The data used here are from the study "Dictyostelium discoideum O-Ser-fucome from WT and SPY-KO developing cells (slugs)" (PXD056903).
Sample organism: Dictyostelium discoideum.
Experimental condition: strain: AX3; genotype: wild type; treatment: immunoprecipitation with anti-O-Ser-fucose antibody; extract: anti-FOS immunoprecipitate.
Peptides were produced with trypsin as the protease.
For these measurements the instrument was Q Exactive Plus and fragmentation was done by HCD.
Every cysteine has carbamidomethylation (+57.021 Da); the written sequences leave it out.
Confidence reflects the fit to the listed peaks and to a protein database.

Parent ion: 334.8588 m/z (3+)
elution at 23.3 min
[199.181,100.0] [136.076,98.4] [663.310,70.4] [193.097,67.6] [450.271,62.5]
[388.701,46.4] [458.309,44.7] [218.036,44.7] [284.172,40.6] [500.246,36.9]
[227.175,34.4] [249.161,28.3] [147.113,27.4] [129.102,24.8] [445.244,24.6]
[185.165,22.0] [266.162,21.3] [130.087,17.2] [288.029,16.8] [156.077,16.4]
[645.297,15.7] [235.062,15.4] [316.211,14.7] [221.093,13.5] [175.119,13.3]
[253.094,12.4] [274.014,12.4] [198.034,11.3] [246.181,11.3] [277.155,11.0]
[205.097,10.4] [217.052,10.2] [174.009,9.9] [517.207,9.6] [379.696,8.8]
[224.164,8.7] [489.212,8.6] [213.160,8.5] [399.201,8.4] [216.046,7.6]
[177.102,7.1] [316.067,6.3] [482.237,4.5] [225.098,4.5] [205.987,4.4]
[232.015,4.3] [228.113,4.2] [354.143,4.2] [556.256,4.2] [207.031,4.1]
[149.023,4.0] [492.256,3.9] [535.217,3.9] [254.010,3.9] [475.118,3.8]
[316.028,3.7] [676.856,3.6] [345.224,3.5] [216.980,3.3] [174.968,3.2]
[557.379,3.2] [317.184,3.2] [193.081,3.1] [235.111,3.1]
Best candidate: LLIYTDHK
Estimated confidence: 0.99
Formula: C47H75N11O13
Monoisotopic mass: 1001.5546 Da
Precursor mass error: -0.0 ppm
Share of listed intensity explained: 56%
Cleavages seen: 7 of 7
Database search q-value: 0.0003
Protein match: RCR-type E3 ubiquitin transferase (DDB_G0284853, Q54P29)
Location: 1934-1941
Species: Dictyostelium discoideum
Matched peaks: y1-H2O = 129.102; y1-NH3 = 130.087; immonium Y = 136.076; y1 = 147.113; a2 = 199.181; DH-CO internal = 225.098; b2 = 227.175; IY-CO internal = 249.161; DH internal = 253.094; y2-H2O = 266.162; IY internal = 277.155; y2 = 284.172; TDH internal = 354.143; y6-H2O++ = 379.696; y6++ = 388.701; y3 = 399.201; y7++ = 445.244; y4-H2O = 482.237; y4 = 500.246; YTDH internal = 517.207; y5-H2O = 645.297; y5 = 663.310